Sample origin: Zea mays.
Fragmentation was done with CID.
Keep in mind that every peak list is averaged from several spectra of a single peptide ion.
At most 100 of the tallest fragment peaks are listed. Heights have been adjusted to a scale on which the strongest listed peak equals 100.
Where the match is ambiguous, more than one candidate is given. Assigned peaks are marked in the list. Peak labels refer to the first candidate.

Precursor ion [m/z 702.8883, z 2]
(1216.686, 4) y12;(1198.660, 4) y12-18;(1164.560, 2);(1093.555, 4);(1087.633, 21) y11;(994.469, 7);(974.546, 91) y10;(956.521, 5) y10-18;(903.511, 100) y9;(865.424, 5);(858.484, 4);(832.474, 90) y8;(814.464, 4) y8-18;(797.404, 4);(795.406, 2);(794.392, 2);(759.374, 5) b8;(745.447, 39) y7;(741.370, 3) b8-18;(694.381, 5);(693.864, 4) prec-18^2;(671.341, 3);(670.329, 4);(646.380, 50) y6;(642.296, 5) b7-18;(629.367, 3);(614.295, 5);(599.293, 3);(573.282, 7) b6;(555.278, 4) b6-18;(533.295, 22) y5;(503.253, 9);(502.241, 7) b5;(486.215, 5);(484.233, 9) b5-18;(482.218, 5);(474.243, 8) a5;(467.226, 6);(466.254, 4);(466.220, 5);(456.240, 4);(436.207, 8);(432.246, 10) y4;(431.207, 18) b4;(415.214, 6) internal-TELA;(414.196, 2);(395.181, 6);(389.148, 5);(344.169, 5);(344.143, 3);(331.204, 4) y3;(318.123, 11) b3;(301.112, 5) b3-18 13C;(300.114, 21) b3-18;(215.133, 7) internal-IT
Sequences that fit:
1. STELAASVITTVGR (0.99)
Chemical formula: C59H105N17O22
Monoisotopic mass: 1403.7620 Da
Explained intensity: 83%
Order not shown by the fragments: S1-T2, V12-R14